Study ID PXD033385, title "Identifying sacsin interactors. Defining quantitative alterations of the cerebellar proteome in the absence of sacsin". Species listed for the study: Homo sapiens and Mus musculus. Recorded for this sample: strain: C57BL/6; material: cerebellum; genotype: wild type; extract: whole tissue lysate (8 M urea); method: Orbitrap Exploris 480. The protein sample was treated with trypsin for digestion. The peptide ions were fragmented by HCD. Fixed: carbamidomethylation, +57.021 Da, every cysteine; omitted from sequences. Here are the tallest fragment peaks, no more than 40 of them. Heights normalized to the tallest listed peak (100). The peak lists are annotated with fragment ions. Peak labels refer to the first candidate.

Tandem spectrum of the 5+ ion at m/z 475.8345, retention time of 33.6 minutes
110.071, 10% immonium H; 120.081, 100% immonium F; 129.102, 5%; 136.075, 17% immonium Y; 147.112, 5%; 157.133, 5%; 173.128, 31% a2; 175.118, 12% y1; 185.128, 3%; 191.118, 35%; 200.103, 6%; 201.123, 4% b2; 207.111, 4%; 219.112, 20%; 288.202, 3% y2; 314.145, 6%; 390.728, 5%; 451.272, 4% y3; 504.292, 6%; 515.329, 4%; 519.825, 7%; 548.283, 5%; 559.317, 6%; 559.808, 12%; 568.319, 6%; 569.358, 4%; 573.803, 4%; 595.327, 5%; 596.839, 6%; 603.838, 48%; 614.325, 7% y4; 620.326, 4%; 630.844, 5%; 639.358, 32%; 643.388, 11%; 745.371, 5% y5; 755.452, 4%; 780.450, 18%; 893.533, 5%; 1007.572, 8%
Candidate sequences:
* SLNNFRAEQPHQHAMYYLR | strong
Modifications: none
Theoretical neutral mass: 2374.1389 Da
Precursor mass error: -1.2 ppm
Matched intensity: 40%
Cleavages seen: 6 of 18
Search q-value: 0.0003
Measured neutral mass: 2374.136 Da
Residues whose order the peaks leave open: S1-L2, N3-A14
Another precursor seems to contribute: FAAQNLHQNLIR, 3+, precursor 475.60. Ions: b2 219.112, y4 515.329, y5 643.388, y6 780.450, y7 893.533, y8 1007.572